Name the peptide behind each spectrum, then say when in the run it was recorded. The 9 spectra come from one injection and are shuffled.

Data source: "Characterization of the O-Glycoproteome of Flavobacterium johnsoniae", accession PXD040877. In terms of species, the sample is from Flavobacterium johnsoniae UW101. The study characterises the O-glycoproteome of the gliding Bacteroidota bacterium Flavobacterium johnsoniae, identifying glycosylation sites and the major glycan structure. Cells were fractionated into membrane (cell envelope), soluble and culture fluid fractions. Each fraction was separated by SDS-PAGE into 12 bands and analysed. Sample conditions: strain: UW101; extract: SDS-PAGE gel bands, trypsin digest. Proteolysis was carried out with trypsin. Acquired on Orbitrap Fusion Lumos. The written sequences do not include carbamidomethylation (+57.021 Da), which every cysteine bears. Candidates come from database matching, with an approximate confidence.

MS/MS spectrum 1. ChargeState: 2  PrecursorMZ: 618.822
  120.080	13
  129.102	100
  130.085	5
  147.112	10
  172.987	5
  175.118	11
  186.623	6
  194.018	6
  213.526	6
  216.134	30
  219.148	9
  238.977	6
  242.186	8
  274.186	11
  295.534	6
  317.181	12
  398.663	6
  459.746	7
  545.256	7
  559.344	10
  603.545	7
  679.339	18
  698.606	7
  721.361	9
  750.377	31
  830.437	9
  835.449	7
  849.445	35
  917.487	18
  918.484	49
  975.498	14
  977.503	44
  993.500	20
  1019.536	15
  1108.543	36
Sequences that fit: {"KMQVAFEEVR": "99%"}
Annotation: immonium F 120.08 | y_1+ 175.12 | y_2+ 274.19 | y_5+ 679.34 | y_6+ 750.38 | y_7+ 849.45 | y_8+ 977.50 | y_9+ 1108.54
Retention time: 28.8 min

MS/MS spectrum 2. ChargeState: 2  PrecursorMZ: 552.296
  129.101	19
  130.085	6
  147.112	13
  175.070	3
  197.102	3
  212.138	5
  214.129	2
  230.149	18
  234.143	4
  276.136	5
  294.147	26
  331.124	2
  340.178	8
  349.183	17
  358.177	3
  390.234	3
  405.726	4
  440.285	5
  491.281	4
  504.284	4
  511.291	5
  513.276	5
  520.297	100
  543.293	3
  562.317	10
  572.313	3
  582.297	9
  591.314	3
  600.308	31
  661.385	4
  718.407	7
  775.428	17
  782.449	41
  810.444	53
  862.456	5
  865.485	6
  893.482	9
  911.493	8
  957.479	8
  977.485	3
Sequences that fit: {"GREVASPIM[Oxidation]K": "99%"}
Annotation: y_1-H2O+ 129.10 | y_1-NH3+ 130.09 | y_1+ 147.11 | b_2-NH3+ 197.10 | b_2+ 214.13 | y_2-CH4SO+ 230.15 | y_2-H2O+ 276.14 | y_2+ 294.15 | b_7-H2O++ 340.18 | b_7++ 349.18 | int PIM[Oxidation] 358.18 | b_8++ 405.73 | y_4-CH4SO+ 440.29 | y_4+ 504.28 | b_5+ 513.28 | prec-CH4SO++ 520.30 | prec-H2O++ 543.29 | a_6+ 572.31 | b_6-H2O+ 582.30 | y_5+ 591.31 | b_6+ 600.31 | a_8+ 782.45 | b_8+ 810.44 | b_9-CH4SO+ 893.48 | b_9+ 957.48
Retention time: 21.3 min

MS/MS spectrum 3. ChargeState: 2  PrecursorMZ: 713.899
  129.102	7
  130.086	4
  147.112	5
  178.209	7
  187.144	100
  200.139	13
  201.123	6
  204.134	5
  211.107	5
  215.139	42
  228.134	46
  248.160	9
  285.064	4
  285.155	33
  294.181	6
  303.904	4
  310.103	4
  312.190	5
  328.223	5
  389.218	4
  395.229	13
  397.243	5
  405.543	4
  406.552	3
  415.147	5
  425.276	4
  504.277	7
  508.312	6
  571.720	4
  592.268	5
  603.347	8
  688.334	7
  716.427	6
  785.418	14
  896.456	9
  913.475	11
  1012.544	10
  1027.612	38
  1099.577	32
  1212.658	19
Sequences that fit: {"TILSVQNYLFTK": "99%"}
Annotation: y_1-H2O+ 129.10 | y_1-NH3+ 130.09 | y_1+ 147.11 | a_2+ 187.14 | int LS 201.12 | b_2+ 215.14 | y_2+ 248.16 | b_3+ 328.22 | y_3+ 395.23 | b_4-H2O+ 397.24 | y_4+ 508.31 | y_6+ 785.42 | y_7-NH3+ 896.46 | y_7+ 913.48 | y_8+ 1012.54 | y_9+ 1099.58 | y_10+ 1212.66
Likely interfering peptide: NLGIPTIIVGSGVGK (2+), giving y_2+ 204.13 | b_2+ 228.13 | b_3+ 285.16 | y_6+ 504.28 | y_7+ 603.35 | y_8+ 716.43 | y_11+ 1027.61
Retention time: 45.7 min

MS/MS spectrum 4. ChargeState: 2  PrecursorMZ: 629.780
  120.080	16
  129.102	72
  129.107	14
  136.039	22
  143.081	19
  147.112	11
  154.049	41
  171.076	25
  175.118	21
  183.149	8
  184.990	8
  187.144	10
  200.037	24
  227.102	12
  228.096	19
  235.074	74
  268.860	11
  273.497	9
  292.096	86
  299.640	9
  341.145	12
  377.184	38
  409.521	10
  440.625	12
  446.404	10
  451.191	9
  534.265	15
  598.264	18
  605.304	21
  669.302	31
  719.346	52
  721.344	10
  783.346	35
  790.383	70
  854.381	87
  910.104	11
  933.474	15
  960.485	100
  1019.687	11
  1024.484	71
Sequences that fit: {"SM[Oxidation]GLANAFM[Oxidation]ER": "99%"}
Annotation: immonium F 120.08 | b_2-CH4SO+ 171.08 | y_1+ 175.12 | b_3-CH4SO+ 228.10 | b_2+ 235.07 | b_3+ 292.10 | y_4-CH4SO+ 534.27 | y_4+ 598.26 | y_5-CH4SO+ 605.30 | y_5+ 669.30 | y_6-CH4SO+ 719.35 | y_6+ 783.35 | y_7-CH4SO+ 790.38 | y_7+ 854.38 | y_9-CH4SO+ 960.49 | y_9+ 1024.48
Retention time: 30.8 min

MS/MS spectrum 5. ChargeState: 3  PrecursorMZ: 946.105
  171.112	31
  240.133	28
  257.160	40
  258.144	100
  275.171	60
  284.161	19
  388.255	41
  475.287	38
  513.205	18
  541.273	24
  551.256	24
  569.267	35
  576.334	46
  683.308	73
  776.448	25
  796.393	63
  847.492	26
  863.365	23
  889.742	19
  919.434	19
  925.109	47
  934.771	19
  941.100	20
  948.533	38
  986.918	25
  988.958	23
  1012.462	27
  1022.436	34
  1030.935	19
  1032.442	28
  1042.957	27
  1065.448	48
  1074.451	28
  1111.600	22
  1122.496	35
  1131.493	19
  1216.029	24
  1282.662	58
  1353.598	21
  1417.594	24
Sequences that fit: {"AVSSSHNISM[Oxidation]SGGGEHGNYTASITSIQK": "99%"}
Annotation: b_2+ 171.11 | b_3-H2O+ 240.13 | y_2-H2O+ 257.16 | b_3+ 258.14 | y_2+ 275.17 | y_3+ 388.26 | y_4+ 475.29 | a_6+ 541.27 | b_6-H2O+ 551.26 | b_6+ 569.27 | y_5+ 576.33 | b_7+ 683.31 | y_7+ 776.45 | b_8+ 796.39 | y_8+ 847.49 | b_18++ 863.37 | y_9+ 948.53 | b_21++ 1030.94 | b_22-H2O++ 1065.45 | b_22++ 1074.45 | y_10+ 1111.60 | b_25-H2O++ 1216.03 | y_12+ 1282.66 | b_15-CH4SO+ 1353.60 | b_15+ 1417.59
Retention time: 27.2 min

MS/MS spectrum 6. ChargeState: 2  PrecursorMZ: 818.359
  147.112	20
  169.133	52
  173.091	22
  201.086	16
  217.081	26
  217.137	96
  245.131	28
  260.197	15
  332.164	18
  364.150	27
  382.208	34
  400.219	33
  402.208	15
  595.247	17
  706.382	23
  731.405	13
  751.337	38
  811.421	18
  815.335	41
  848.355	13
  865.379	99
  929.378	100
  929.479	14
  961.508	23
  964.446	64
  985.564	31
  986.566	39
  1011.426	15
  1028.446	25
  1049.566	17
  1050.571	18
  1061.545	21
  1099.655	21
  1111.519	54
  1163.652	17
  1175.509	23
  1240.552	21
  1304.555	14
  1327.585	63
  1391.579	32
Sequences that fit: {"IMSEFVNGYESM[Oxidation]GR": "99%"}
Annotation: a_2+ 217.14 | b_2+ 245.13 | b_3+ 332.16 | int SEF 364.15 | y_4-CH4SO+ 402.21 | y_5+ 595.25 | y_7-CH4SO+ 751.34 | y_7+ 815.34 | y_8-CH4SO+ 865.38 | y_8+ 929.38 | y_9-CH4SO+ 964.45 | y_9-NH3+ 1011.43 | y_9+ 1028.45 | y_10-CH4SO+ 1111.52 | y_10+ 1175.51 | y_11-CH4SO+ 1240.55 | y_11+ 1304.56 | y_12-CH4SO+ 1327.59 | y_12+ 1391.58
Retention time: 35.6 min

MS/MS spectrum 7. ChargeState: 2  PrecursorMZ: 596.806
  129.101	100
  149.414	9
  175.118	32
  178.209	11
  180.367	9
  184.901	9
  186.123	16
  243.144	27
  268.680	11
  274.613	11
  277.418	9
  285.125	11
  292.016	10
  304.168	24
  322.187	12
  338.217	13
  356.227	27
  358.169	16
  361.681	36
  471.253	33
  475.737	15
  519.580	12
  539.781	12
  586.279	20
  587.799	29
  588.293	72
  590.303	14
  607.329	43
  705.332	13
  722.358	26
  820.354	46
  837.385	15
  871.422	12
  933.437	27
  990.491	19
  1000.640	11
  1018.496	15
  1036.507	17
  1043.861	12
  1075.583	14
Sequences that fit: {"GGKIDDERFR": "99%"}
Annotation: y_1+ 175.12 | int GK 186.12 | b_3+ 243.14 | y_2+ 322.19 | b_4-H2O+ 338.22 | b_4+ 356.23 | b_7++ 358.17 | y_5++ 361.68 | b_5+ 471.25 | y_7++ 475.74 | y_8++ 539.78 | b_6+ 586.28 | prec-H2O++ 587.80 | prec-NH3++ 588.29 | y_4-NH3+ 590.30 | y_4+ 607.33 | y_5-NH3+ 705.33 | y_5+ 722.36 | y_6-NH3+ 820.35 | y_6+ 837.39 | b_8+ 871.42 | y_7-NH3+ 933.44 | a_9+ 990.49 | b_9+ 1018.50
Retention time: 21.1 min

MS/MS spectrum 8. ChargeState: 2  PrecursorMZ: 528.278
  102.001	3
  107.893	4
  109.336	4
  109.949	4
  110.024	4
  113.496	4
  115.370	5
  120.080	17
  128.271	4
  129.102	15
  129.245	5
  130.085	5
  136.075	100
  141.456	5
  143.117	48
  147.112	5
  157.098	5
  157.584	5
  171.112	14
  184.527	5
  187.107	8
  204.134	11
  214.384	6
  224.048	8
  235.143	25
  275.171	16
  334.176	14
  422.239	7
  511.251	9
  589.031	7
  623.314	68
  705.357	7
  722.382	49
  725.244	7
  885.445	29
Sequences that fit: {"GLYVSNFAGK": "99%"}
Annotation: immonium F 120.08 | y_1-H2O+ 129.10 | y_1-NH3+ 130.09 | immonium Y 136.08 | a_2+ 143.12 | y_1+ 147.11 | b_2+ 171.11 | y_2-NH3+ 187.11 | y_2+ 204.13 | y_3+ 275.17 | b_3+ 334.18 | y_4+ 422.24 | y_6+ 623.31 | y_7-NH3+ 705.36 | y_7+ 722.38 | y_8+ 885.45
Retention time: 33.1 min

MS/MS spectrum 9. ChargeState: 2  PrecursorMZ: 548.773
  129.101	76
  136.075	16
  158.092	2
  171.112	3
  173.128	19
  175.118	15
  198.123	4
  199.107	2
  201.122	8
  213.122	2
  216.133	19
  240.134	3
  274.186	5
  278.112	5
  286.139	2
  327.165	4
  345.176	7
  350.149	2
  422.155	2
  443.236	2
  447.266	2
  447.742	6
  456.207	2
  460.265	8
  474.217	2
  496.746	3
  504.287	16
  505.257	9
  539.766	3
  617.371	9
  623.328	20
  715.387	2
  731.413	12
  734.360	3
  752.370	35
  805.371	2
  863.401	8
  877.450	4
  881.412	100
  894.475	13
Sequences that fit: {"SKEEYWVR": "99%"}
Annotation: immonium Y 136.08 | y_1-NH3+ 158.09 | y_1+ 175.12 | b_2-H2O+ 198.12 | b_2-NH3+ 199.11 | b_2+ 216.13 | y_2+ 274.19 | b_3-H2O+ 327.17 | b_3+ 345.18 | int YW 350.15 | int EEY 422.16 | y_3-NH3+ 443.24 | b_4-H2O+ 456.21 | y_3+ 460.27 | b_4+ 474.22 | y_7-NH3++ 496.75 | y_7++ 505.26 | prec-H2O++ 539.77 | y_4+ 623.33 | y_5-H2O+ 734.36 | y_5+ 752.37 | y_6-H2O+ 863.40 | y_6+ 881.41
Likely interfering peptide: SLYNLGGSKR (2+), giving b_2+ 201.12 | y_4+ 447.27 | y_5+ 504.29 | y_6+ 617.37 | y_7+ 731.41 | y_8+ 894.48
Retention time: 24.8 min